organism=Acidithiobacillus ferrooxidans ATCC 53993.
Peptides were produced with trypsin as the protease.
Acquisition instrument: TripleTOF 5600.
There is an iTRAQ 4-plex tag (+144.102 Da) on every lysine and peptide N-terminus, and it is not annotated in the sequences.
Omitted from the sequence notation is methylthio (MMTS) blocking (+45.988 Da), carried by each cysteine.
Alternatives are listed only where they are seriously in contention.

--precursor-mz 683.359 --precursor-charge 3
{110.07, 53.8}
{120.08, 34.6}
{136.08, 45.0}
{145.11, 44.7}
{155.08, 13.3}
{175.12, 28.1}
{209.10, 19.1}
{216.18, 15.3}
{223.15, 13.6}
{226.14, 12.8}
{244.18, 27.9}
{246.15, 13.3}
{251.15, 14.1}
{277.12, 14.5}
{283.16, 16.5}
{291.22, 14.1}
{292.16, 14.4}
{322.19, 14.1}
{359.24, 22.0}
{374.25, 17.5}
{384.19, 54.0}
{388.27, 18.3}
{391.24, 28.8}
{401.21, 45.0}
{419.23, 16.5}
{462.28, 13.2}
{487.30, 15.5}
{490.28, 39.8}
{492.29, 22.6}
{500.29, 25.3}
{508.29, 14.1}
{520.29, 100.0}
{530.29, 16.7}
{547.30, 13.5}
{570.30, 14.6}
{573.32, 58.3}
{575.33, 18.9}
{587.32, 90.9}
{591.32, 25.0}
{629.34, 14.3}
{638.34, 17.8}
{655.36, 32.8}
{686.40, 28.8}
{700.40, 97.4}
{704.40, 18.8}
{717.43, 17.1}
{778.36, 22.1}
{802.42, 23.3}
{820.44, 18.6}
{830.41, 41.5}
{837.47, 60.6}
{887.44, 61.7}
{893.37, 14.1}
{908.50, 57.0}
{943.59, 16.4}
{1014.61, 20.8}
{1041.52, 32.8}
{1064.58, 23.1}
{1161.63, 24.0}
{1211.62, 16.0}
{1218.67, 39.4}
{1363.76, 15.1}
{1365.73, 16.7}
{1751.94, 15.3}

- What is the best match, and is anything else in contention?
  VFEYFGPGVAHLSVPER (0.99)

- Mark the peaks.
  175.12 (y_1), 401.21 (y_3), 500.29 (y_4), 587.32 (y_5), 700.40 (y_6), 837.47 (y_7), 419.23 (y_7^2), 908.50 (y_8), 1064.58 (y_10), 1161.63 (y_11), 1218.67 (y_12), 1365.73 (y_13), 244.18 (b_1), 520.29 (b_3), 830.41 (b_5), 887.44 (b_6), 1041.52 (b_8), 1211.62 (b_10), 384.19 (y_3-17), 570.30 (y_5-17), 820.44 (y_7-17), 216.18 (a_1), 492.29 (a_3), 155.08 (int(GP)), 209.10 (int(AH)), 251.15 (int(HL)), 322.19 (int(AHL)), 575.33 (int(PGVAHL)), 110.07 (immonium H), 120.08 (immonium F), 136.08 (immonium Y), 145.11 (tag ion)

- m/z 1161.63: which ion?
  m/z 1161.63 is y_11: the last 11 residues (PGVAHLSVPER), charge 1+.